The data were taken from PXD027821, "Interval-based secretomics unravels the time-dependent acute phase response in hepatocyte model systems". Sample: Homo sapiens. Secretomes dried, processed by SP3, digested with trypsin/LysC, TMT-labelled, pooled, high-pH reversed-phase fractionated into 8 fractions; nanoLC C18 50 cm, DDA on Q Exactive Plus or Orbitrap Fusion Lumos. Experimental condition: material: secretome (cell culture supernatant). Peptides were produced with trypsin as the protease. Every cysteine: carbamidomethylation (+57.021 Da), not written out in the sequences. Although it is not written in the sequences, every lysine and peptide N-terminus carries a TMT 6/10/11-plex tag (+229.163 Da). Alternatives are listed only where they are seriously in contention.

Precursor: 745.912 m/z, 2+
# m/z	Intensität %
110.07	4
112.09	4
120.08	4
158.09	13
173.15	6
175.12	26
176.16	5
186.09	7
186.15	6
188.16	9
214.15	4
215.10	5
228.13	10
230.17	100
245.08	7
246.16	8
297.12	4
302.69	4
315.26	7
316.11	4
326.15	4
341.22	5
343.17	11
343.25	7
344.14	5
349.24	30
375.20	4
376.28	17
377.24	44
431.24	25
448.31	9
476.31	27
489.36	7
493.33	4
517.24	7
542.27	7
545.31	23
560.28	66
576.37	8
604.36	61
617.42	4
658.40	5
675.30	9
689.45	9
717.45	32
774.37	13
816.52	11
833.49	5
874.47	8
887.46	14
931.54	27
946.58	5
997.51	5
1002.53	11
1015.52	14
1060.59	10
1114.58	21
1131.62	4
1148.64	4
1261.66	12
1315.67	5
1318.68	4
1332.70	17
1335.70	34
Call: FVQIVDEANAR
Estimated probability: 0.99
Monoisotopic mass: 1489.8092 Da; Cleavages seen: 10 of 10; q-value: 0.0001; Source protein: Dual specificity protein phosphatase 23 (DUSP23, Q9BVJ7)
Interpreted peaks:
175.12: y1
246.16: y2
431.24: y4
560.28: y5
675.30: y6
774.37: y7
887.46: y8
1015.52: y9
1114.58: y10
377.24: b1
476.31: b2
604.36: b3
717.45: b4
816.52: b5
931.54: b6
1060.59: b7
1131.62: b8
158.09: y1-NH3
343.17: y3-NH3
542.27: y5-H2O
997.51: y9-H2O
349.24: a1
448.31: a2
576.37: a3
689.45: a4
186.09: internal-AN
215.10: internal-VD
228.13: internal-VQ
245.08: internal-DE
316.11: internal-DEA
341.22: internal-VQI
344.14: internal-VDE
112.09: imm(R-NH3)
120.08: imm(F)
230.17: whole tag